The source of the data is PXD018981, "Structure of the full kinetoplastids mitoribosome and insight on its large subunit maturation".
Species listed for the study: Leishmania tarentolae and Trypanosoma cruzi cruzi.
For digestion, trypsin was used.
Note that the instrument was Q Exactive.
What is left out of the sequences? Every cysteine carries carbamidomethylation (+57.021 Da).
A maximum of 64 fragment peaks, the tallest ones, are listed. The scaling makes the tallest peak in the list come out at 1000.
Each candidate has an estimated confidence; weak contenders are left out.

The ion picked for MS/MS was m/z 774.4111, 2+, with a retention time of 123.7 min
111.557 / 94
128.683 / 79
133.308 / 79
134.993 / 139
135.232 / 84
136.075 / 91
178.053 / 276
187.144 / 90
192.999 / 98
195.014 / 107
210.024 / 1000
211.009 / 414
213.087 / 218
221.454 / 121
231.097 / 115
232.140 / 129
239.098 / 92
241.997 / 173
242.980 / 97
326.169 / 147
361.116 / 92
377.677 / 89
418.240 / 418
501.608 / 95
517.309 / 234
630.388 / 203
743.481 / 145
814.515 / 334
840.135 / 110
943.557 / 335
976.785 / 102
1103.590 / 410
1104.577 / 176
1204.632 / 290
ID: ETLTCEALLVSVGR
Posterior probability: 99%
Alternative assignments: none
Chemical formula: C65H114N18O23S
Calculated monoisotopic mass: 1546.8025 Da
Share of listed intensity explained: 46%
Measured neutral mass: 1546.808 Da
Order not fixed by the main ion series: E1-T2, S11-V12, G13-R14
Peak labels: 213.087 -> b2-18 | 231.097 -> b2 | 232.140 -> y2 | 326.169 -> b3-18 | 361.116 -> CEA internal | 418.240 -> y4 | 517.309 -> y5 | 630.388 -> y6 | 743.481 -> y7 | 814.515 -> y8 | 943.557 -> y9 | 1103.590 -> y10 | 1204.632 -> y11